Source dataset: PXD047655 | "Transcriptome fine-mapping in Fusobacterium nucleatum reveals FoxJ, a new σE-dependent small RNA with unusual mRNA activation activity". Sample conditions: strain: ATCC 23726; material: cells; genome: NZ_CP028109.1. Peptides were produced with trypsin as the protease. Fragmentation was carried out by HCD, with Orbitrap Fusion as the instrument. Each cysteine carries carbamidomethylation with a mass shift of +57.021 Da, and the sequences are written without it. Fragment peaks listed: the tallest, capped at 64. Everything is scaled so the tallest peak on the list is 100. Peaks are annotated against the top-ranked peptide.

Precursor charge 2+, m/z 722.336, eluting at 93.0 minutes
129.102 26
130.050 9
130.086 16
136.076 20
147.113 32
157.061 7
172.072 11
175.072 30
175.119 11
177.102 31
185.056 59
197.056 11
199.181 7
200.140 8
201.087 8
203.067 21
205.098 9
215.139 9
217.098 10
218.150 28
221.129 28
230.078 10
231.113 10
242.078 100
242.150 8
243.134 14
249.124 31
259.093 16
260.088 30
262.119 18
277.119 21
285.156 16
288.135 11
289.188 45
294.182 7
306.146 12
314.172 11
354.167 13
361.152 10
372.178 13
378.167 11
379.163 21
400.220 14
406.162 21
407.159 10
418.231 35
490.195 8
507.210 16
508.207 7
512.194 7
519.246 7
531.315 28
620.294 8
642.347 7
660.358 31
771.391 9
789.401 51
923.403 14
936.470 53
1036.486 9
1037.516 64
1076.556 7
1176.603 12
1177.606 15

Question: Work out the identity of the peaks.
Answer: 147.113 y1+ +K | 218.150 y2+ +A | 289.188 y3+ +A | 418.231 y4+ +E | 531.315 y5+ +L | 660.358 y6+ +E | 789.401 y7+ +E | 936.470 y8+ +F | 1037.516 y9+ +T | 203.067 b2+ +DS | 260.088 b3+ +G | 407.159 b4+ +F | 508.207 b5+ +T | 129.102 y1-H2O+ | 130.086 y1-NH3+ | 200.140 y2-H2O+ | 400.220 y4-H2O+ | 642.347 y6-H2O+ | 771.391 y7-H2O+ | 185.056 b2-H2O+ | 242.078 b3-H2O+ | 490.195 b5-H2O+ | 175.072 a2+ | 379.163 a4+ | 177.102 int GF-CO | 201.087 int EA | 205.098 int GF | 215.139 int EL-CO | 221.129 int FT-CO | 231.113 int FT-H2O | 243.134 int EL | 249.124 int FT | 259.093 int EE | 277.119 int FE | 288.135 int GFT-H2O | 306.146 int GFT | 314.172 int LEA | 354.167 int EEL-H2O | 372.178 int EEL | 378.167 int TFE | 406.162 int FEE | 507.210 int TFEE | 519.246 int FEEL

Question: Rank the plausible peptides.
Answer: DSGFTFEELEAAK 99%

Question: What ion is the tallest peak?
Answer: The peak at m/z 242.078 belongs to b3-H2O+, i.e. the first 3 residues (DSG), charge 1+ after loss of water.

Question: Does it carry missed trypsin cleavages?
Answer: Zero missed sites.